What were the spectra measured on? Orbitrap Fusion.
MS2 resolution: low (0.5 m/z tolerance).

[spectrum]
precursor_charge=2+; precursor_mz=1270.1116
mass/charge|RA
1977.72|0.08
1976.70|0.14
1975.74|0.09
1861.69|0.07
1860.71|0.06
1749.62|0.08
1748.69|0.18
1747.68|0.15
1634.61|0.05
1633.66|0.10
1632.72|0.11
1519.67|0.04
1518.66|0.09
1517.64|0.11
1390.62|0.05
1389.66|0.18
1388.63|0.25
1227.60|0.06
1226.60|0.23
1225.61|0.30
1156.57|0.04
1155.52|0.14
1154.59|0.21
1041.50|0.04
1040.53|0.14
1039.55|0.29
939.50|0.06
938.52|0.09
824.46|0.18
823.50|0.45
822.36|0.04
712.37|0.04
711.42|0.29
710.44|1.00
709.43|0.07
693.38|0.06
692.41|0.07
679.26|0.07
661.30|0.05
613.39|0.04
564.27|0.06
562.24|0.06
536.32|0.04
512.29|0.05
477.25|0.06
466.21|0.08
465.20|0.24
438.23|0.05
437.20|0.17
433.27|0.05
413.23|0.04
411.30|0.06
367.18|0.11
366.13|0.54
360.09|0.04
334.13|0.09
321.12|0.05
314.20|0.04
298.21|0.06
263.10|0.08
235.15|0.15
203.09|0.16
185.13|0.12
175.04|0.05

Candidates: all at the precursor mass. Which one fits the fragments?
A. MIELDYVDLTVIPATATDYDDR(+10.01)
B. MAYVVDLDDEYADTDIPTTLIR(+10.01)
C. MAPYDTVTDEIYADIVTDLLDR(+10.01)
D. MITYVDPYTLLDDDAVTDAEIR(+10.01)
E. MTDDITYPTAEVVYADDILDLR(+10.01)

B

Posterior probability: 0.99
Fragment assignments:
- a_2, 175.04
- y_1, 185.13
- b_2, 203.09
- y_2, 298.21
- b_3, 366.13
- b_3 M+1, 367.18
- y_3, 411.30
- a_4, 437.20
- b_4, 465.20
- b_4 M+1, 466.21
- y_4, 512.29
- a_5, 536.32
- b_5, 564.27
- y_5, 613.39
- b_6-18, 661.30
- b_6, 679.26
- y_6-18, 692.41
- y_6, 710.44
- y_6 M+1, 711.42
- y_7, 823.50
- y_7 M+1, 824.46
- y_8, 938.52
- y_8 M+1, 939.50
- y_9, 1039.55
- y_9 M+1, 1040.53
- y_10, 1154.59
- y_10 M+1, 1155.52
- y_11, 1225.61
- y_11 M+1, 1226.60
- y_12, 1388.63
- y_12 M+1, 1389.66
- y_13, 1517.64
- y_13 M+1, 1518.66
- y_14, 1632.72
- y_14 M+1, 1633.66
- y_15, 1747.68
- y_15 M+1, 1748.69
- y_17, 1975.74
- y_17 M+1, 1976.70